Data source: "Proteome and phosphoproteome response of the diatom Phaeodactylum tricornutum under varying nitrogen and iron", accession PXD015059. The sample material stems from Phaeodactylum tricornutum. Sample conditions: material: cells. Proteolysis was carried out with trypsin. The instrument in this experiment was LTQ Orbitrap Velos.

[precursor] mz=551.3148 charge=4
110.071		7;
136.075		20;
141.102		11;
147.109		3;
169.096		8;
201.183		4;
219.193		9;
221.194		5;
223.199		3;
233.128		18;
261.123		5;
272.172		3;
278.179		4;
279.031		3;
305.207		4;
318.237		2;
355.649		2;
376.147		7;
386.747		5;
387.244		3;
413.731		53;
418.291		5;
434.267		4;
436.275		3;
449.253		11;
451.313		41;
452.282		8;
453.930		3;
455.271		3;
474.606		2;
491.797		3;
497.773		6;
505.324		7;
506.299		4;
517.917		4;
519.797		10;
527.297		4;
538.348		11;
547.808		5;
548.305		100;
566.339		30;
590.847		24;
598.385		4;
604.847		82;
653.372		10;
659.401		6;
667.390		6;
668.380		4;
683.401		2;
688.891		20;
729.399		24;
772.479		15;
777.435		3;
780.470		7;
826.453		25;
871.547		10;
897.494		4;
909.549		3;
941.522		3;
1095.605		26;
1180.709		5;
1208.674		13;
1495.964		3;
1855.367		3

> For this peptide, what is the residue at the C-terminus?
Lysine [K].

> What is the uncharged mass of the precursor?
(m/z − 1.00728) × 4 = 2201.230 Da.

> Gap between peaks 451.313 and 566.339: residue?
The spacing comes out at 115.026. That corresponds to aspartate (D), residue mass 115.027.

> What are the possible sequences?
[iTRAQ8plex]-RLSTFEGIPAPYDK[iTRAQ8plex]
Estimated probability: 98%

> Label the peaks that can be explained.
| m/z | ion |
|---|---|
| 451.313 | y1 |
| 566.339 | y2 |
| 729.399 | y3 |
| 826.453 | y4 |
| 413.731 | y4^2 |
| 897.494 | y5 |
| 449.253 | y5^2 |
| 497.773 | y6^2 |
| 909.549 | b5 |
| 455.271 | b5^2 |
| 519.797 | b6^2 |
| 1095.605 | b7 |
| 548.305 | b7^2 |
| 1208.674 | b8 |
| 604.847 | b8^2 |
| 653.372 | b9^2 |
| 688.891 | b10^2 |
| 141.102 | int. PA-CO |
| 169.096 | int. PA |
| 233.128 | int. PY-CO |
| 261.123 | int. PY |
| 376.147 | int. PYD |
| 136.075 | imm(Y) |

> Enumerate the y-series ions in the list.
y1, y2, y3, y4, y5 and y6.

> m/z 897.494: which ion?
m/z 897.494 is labelled y5, which refers to the last 5 residues (APYDK), charge 1+.